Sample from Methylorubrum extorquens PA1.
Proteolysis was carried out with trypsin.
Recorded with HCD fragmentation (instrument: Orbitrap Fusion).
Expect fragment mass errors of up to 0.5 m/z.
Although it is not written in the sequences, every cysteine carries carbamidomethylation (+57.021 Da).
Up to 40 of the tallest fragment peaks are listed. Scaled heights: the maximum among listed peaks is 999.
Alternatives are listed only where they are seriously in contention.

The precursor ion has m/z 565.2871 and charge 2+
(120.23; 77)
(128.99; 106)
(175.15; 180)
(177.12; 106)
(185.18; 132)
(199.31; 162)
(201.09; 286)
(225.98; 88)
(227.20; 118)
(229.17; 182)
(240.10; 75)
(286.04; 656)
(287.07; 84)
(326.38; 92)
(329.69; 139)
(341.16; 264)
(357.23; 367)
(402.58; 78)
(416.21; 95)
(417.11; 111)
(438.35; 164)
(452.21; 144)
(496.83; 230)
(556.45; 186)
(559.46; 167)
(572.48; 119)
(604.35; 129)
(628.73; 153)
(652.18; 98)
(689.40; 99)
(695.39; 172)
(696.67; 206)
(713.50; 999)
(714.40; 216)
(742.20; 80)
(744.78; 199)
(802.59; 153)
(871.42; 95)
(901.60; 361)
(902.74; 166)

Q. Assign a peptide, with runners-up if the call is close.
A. VEGMPAEIQR
Estimated confidence: 99%

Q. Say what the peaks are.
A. 175.15 = y(1); 201.09 = a(2); 229.17 = b(2); 286.04 = b(3); 357.23 = y(6) 2+; 416.21 = y(3); 417.11 = b(4); 556.45 = prec-H2O 2+; 713.50 = y(6); 901.60 = y(8); 902.74 = y(8) M+1

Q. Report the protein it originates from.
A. Glutamyl-tRNA(Gln) amidotransferase subunit A (gatA, A9W748), residues 273 to 282.

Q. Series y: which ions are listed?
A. y1, y3, y6 and y8.

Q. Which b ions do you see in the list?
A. b2, b3 and b4.

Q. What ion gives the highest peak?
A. m/z 713.50 is identified as y(6), representing the last 6 residues (PAEIQR), charge 1+.